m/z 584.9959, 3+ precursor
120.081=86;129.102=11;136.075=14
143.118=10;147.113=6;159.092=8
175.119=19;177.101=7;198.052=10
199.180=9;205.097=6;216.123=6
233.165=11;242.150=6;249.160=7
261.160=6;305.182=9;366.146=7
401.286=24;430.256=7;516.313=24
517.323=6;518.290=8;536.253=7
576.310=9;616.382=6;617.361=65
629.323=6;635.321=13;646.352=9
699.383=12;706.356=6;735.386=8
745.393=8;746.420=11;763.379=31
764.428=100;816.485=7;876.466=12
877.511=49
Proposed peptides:
1. FAM(ox)LGVAGILFTDLLR: 0.99
Elemental formula: C82H133N19O21S | Monoisotopic mass: 1751.9644 Da | Cleavages seen: 11 of 15 | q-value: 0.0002
Identified fragments:
imm. F 120.08
y1 175.12
LF-CO internal 233.17
AGI internal 242.15
LF internal 261.16
b3 366.15
y3 401.29
y7-H2O^2 430.26
y4 516.31
b5 536.25
y5 617.36
b6 635.32
b8-CH4SO 699.38
b7 706.36
a8 735.39
y6-H2O 746.42
b8 763.38
y6 764.43
b9 876.47
y7 877.51

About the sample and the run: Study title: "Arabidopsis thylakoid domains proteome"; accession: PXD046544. Organism: Arabidopsis thaliana. Conditions of this sample: strain: Col-0; genotype: wild type; material: thylakoid stroma lamellae fraction. Enzyme: trypsin. Peptides were fragmented with HCD and the spectra were recorded on Q Exactive.